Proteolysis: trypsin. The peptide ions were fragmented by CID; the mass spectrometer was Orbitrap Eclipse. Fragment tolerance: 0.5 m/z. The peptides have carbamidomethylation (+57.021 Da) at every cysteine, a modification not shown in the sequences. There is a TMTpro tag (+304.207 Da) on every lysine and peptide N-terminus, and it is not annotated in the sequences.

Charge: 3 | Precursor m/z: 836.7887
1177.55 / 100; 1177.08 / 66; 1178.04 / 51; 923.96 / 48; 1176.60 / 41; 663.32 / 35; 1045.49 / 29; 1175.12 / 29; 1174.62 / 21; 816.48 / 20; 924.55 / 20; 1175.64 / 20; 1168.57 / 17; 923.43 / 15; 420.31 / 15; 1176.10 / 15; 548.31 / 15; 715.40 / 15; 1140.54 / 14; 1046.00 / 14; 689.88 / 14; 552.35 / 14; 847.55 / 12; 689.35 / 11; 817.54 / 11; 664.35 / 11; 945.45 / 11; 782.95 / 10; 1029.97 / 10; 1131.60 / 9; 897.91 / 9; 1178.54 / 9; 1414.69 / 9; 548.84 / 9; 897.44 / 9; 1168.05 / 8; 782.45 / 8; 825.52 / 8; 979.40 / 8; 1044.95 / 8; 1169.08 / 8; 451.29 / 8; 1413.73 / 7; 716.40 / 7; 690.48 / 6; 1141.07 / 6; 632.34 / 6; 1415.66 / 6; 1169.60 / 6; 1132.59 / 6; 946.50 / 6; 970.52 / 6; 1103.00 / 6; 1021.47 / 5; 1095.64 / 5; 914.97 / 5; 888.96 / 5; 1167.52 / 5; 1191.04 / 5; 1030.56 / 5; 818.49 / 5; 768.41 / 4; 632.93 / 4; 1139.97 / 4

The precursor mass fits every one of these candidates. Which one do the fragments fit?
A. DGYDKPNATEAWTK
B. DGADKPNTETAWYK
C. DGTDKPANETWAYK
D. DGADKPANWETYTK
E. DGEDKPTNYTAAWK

D: DGADKPANWETYTK.

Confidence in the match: 99%
Peak assignments: 420.31 b1+, 451.29 y1+, 548.31 b3+, 552.35 y2+, 632.34 b7++, 663.32 b4+, 664.35 b4+ iso1, 689.88 b8++, 715.40 y3+, 716.40 y3+ iso1, 782.45 b9++, 816.48 y4+, 817.54 y4+ iso1, 897.91 b11++, 923.96 y10++, 945.45 y5+, 946.50 y5+ iso1, 979.40 b12++, 1029.97 b13++, 1045.49 y13++, 1095.64 b5+, 1131.60 y6+, 1132.59 y6+ iso1, 1174.62 b6-H2O+, 1413.73 y9+